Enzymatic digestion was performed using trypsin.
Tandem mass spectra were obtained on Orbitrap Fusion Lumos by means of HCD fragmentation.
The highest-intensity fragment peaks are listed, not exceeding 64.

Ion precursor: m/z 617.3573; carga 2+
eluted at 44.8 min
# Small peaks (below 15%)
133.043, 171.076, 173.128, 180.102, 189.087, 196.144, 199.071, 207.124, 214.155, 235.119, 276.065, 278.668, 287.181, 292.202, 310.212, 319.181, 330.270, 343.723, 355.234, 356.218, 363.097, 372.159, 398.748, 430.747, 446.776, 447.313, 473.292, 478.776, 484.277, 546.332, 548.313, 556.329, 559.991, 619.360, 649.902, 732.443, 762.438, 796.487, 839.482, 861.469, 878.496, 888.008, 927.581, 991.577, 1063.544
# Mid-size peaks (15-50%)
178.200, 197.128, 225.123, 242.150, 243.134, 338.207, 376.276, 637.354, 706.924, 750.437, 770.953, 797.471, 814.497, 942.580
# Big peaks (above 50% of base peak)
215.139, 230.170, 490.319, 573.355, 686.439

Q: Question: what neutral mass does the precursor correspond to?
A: 1232.700 Da; that is (m/z − 1.00728) times 2.

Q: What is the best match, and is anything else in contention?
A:
1. EILQIM(+15.99)NK(+229.16) (very strong)

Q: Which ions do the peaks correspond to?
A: 215.139 a2 | 225.123 b2-H2O | 230.170 whole tag | 243.134 b2 | 338.207 b3-H2O | 355.234 internal ILQ | 356.218 b3 | 376.276 y1 | 473.292 y2-NH3 | 484.277 b4 | 490.319 y2 | 573.355 y3-CH4SO | 637.354 y3 | 686.439 y4-CH4SO | 750.437 y4 | 814.497 y5-CH4SO | 861.469 y5-NH3 | 878.496 y5 | 927.581 y6-CH4SO | 991.577 y6

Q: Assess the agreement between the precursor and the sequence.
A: Against the calculated m/z of 617.3574, the error is -0.1 ppm.

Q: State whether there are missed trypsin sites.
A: Zero missed sites.

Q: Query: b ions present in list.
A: b2, b3 and b4.

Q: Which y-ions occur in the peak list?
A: y1, y2, y3, y4, y5 and y6.